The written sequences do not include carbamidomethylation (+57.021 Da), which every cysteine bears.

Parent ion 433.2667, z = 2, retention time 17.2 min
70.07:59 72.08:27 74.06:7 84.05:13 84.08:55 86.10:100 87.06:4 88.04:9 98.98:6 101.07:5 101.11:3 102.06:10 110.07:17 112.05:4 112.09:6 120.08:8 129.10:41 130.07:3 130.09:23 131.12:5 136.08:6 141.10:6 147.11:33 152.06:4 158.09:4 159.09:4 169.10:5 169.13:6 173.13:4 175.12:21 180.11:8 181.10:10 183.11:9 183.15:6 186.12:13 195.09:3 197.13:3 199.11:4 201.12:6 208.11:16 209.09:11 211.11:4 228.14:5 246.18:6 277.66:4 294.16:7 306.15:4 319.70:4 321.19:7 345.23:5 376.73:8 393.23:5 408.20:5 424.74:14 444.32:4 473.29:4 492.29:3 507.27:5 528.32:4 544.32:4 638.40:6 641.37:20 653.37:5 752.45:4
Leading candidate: LNGHVVVK
Conf.: 98%
Next best: -
Modifications: none
Error: +0.8 ppm
Explained intensity: 50%
Bonds covered: 5 of 7
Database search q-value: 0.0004
Protein match: Malectin (MLEC, Q14165)
Neutral mass: 864.519 Da
Peak labels:
70.07 59 n/a
72.08 27 imm. V
74.06 7 n/a
84.05 13 n/a
84.08 55 imm. K-NH3
86.10 100 imm. L/I
87.06 4 imm. N
88.04 9 n/a
98.98 6 n/a
101.07 5 n/a
101.11 3 imm. K
102.06 10 n/a
110.07 17 imm. H
112.05 4 n/a
112.09 6 n/a
120.08 8 n/a
129.10 41 y1-H2O
130.07 3 n/a
130.09 23 y1-NH3
131.12 5 n/a
136.08 6 n/a
141.10 6 n/a
147.11 33 y1
152.06 4 n/a
158.09 4 n/a
159.09 4 n/a
169.10 5 n/a
169.13 6 n/a
173.13 4 n/a
175.12 21 n/a
180.11 8 n/a
181.10 10 n/a
183.11 9 n/a
183.15 6 n/a
186.12 13 n/a
195.09 3 n/a
197.13 3 n/a
199.11 4 n/a
201.12 6 n/a
208.11 16 n/a
209.09 11 n/a
211.11 4 b2-NH3
228.14 5 b2
246.18 6 y2
277.66 4 n/a
294.16 7 GHV internal
306.15 4 n/a
319.70 4 y6++
321.19 7 n/a
345.23 5 n/a
376.73 8 y7++
393.23 5 GHVV internal
408.20 5 NGHV internal
424.74 14 n/a
444.32 4 y4
473.29 4 n/a
492.29 3 n/a
507.27 5 n/a
528.32 4 n/a
544.32 4 n/a
638.40 6 y6
641.37 20 n/a
653.37 5 n/a
752.45 4 y7

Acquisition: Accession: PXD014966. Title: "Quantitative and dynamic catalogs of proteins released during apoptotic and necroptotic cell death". The analysed material came from Homo sapiens. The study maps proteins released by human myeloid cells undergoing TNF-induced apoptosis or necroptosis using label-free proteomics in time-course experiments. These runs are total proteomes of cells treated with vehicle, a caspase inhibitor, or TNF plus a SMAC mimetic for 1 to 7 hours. The sample: treatment: vehicle (DMSO); time: 7 h; method: label-free. Digest: trypsin. Acquired with HCD fragmentation.